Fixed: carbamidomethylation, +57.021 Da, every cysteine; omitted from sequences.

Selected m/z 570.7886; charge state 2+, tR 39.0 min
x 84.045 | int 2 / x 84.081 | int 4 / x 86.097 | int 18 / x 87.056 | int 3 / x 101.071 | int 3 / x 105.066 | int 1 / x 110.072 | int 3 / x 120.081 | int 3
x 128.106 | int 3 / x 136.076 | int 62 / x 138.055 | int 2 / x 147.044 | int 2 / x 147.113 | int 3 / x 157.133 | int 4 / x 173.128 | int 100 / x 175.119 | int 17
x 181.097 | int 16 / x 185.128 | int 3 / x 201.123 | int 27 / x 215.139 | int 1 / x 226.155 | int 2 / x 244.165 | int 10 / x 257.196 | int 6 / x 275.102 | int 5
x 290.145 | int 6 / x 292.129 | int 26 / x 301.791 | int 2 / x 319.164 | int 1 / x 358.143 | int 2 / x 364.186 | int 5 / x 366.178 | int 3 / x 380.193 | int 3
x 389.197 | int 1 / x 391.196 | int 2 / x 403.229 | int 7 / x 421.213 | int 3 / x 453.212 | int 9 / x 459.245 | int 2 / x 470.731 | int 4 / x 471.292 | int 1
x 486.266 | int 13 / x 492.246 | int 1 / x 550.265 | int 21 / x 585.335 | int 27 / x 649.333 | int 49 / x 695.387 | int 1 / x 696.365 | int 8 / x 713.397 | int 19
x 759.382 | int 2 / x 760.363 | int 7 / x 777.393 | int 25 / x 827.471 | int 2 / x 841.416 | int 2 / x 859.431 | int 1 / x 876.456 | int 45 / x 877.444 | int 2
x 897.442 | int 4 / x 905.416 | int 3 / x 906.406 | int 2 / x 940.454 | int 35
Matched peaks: imm. Q-NH3 = 84.05; imm. L/I = 86.10; imm. Q = 101.07; imm. Y = 136.08; a2 = 173.13; y1 = 175.12; b2 = 201.12; y2 = 290.15; YQ internal = 292.13; b3 = 364.19; y6-H2O^2 = 380.19; y6^2 = 389.20; YQV internal = 391.20; y3 = 403.23; y7^2 = 470.73; y4-CH4SO = 486.27; b4 = 492.25; y4 = 550.27; y5-CH4SO = 585.34; y5 = 649.33; y6-CH4SO = 713.40; y6-H2O = 759.38; y6-NH3 = 760.36; y6 = 777.39; y7-CH4SO = 876.46; y7 = 940.45
Interpretation: SIYQVM(+15.99)IDR (99%)
Monoisotopic mass: 1139.5645 Da | Backbone bonds with an ion: 7 of 8 | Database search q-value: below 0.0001 | Protein match: alpha-amylase (SMACR_03618, A0A8S9A1M9) | Species: Sordaria macrospora | Measured neutral mass: 1139.563 Da

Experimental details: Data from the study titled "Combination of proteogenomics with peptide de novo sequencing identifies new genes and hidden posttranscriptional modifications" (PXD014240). Sampled organism(s): Sordaria macrospora. Recorded for this sample: strain: R19027 (wild type); genotype: wild type; genome: PRJNA391581; material: mycelium; time: 7 days; medium: BMM liquid medium; method: trypsin digestion, pH 8. The enzyme used for digestion was trypsin.